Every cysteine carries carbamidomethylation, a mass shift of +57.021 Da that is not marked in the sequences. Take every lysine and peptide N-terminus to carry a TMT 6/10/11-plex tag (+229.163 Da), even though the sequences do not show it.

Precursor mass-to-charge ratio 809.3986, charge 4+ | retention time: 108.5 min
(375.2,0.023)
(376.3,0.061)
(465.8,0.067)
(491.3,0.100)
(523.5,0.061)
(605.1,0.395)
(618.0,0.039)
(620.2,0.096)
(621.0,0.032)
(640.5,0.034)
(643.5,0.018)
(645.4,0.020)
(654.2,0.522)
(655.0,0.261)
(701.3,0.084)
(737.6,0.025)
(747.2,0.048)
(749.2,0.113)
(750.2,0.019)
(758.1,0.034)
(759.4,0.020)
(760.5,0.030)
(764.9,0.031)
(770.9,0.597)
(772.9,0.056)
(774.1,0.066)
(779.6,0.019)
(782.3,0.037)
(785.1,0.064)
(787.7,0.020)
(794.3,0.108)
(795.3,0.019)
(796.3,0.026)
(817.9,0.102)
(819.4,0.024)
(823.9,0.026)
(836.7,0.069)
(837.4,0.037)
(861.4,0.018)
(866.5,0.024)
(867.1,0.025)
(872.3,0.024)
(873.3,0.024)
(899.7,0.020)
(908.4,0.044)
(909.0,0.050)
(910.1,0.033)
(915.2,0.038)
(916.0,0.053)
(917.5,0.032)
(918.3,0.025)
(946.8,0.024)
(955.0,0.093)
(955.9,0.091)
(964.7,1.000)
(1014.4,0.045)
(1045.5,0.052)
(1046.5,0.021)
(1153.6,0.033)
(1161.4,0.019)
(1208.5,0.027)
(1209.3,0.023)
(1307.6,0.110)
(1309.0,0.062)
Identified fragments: {"y1+": 376.3, "y2+": 491.3, "y3+": 620.2, "y4+": 749.2, "y10++": 701.3, "y16++": 964.7, "b5+": 760.5, "b8+": 1045.5, "b9+": 1208.5, "b9++": 605.1, "b10+": 1307.6, "b10++": 654.2, "b16++": 917.5, "y15-H3PO4++": 867.1, "y3+ isotope": 621.0, "y4+ isotope": 750.2, "b9+ isotope": 1209.3}
Best match: TEATQGLDYVPSAGTIS(+79.97)PTSSLEEDK, favoured; TEATQGLDYVPSAGTISPTS(+79.97)SLEEDK, outside chance; TEATQGLDYVPSAGTISPTSS(+79.97)LEEDK, outside chance
Protein: Microtubule-associated protein 1A (Map1a, Q9QYR6) | Position in protein: 879-904

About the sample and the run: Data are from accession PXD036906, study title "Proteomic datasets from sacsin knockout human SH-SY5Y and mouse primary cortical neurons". Organism(s): Mus musculus. Protease for the digest: trypsin. Fragmentation was carried out by CID. Fragment tolerance: 0.5 m/z.